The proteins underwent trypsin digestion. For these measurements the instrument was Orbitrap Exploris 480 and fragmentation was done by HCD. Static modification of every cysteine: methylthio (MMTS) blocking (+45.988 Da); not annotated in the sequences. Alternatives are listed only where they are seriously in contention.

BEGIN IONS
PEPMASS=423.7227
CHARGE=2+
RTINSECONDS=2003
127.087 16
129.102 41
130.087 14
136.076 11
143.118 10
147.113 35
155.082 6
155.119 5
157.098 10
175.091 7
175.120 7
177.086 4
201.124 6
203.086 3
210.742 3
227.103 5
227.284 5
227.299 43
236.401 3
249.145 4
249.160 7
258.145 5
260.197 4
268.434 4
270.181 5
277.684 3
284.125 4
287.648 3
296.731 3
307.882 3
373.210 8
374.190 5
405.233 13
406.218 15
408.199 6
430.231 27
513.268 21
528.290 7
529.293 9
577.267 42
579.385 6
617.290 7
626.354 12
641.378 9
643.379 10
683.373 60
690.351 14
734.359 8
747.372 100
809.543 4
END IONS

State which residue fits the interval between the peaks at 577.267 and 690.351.
The difference is 113.084, which corresponds to leucine or isoleucine (L/I), residue mass 113.084.

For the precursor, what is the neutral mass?
The calculation (m/z − 1.00728) × 2 returns 845.431 Da.

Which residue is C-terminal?
Lysine, K.

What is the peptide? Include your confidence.
VGIM(+15.99)GPEK (secure)

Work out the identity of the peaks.
internal GP-28 = 127.087, a2 = 129.102, y1-17 = 130.087, y1 = 147.113, internal GP = 155.082, b2 = 157.098, internal PE = 227.103, y2-18 = 258.145, b3 = 270.181, internal GPE = 284.125, y3 = 373.210, y7^2 = 374.190, y4 = 430.231, y5-64 = 513.268, y5 = 577.267, y6-64 = 626.354, y7-64 = 683.373, y6 = 690.351, y7 = 747.372